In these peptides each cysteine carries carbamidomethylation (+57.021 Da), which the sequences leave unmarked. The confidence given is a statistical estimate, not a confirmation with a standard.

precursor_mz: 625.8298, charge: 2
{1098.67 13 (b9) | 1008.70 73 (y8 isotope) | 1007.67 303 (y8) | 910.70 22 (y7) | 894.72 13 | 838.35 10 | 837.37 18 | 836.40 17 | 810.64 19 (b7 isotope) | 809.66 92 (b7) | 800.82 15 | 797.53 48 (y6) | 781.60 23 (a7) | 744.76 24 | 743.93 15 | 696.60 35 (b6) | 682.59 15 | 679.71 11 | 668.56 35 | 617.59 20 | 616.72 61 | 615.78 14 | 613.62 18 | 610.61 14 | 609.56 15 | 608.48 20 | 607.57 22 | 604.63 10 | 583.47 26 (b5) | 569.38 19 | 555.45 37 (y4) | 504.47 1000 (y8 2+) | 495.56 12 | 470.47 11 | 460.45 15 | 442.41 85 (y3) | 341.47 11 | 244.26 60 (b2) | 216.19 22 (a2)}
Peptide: GWPLELLCEK[Label:13C(6)] - 0.85; alternatively GWPLELICEK[Label:13C(6)] - 0.15
These differ only by I and L, which have the same mass.
Mods: a heavy SILAC label on K10 | Elemental formula: C51[13C]6H89N13O16S | Calculated monoisotopic mass: 1249.6472 Da | Precursor mass error: -1.7 ppm | Matched intensity: 81% | Bond coverage: 7 of 9 | Measured neutral mass: 1249.645 Da

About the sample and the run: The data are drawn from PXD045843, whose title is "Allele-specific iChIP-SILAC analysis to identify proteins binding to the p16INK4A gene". The analysed material came from Homo sapiens. Sample conditions: strain: HCT116; material: cells; treatment: anti-FLAG immunoprecipitation (iChIP of p16INK4A locus). Protease for the digest: trypsin. Fragment spectra were generated by CID and measured on LTQ Orbitrap Velos. Fragments were measured at unit resolution, so match them within 0.5 m/z.